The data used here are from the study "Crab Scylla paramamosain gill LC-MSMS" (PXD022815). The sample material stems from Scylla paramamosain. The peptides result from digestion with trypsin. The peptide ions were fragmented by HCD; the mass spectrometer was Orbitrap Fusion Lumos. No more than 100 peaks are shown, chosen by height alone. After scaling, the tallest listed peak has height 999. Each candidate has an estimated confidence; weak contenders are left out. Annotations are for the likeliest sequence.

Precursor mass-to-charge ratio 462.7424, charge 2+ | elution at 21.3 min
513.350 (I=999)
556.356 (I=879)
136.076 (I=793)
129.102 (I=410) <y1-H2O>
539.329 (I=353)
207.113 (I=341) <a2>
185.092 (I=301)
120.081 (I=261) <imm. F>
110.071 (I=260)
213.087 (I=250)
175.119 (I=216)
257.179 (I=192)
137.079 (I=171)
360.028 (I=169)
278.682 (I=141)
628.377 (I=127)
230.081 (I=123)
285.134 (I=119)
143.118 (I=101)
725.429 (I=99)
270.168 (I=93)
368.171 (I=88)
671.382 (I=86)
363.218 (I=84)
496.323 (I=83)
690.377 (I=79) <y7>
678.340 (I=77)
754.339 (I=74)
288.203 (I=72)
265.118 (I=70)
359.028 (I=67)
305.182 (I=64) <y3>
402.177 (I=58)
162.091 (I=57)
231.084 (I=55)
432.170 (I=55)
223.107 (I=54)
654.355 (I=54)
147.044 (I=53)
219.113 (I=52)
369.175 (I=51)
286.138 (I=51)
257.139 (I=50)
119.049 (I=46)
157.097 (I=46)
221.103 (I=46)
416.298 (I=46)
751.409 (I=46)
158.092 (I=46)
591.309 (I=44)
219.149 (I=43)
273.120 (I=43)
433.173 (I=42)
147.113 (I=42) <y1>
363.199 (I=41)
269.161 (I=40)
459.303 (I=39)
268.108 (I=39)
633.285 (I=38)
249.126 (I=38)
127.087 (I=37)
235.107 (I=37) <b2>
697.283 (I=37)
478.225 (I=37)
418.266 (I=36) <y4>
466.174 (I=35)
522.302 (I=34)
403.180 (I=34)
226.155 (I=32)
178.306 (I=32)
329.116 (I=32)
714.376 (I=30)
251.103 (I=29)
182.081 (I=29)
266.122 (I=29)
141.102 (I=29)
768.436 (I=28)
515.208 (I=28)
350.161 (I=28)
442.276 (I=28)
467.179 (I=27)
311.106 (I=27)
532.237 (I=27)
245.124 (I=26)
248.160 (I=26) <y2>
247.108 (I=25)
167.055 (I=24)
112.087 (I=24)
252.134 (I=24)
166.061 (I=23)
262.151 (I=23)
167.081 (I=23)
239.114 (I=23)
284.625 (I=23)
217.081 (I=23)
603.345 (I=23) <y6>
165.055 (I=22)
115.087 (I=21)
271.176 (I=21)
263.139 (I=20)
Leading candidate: SFSANLGTK
Assignment confidence: 0.75
Alternative assignments: something unlisted (confidence 0.25)
Measured neutral mass: 923.470 Da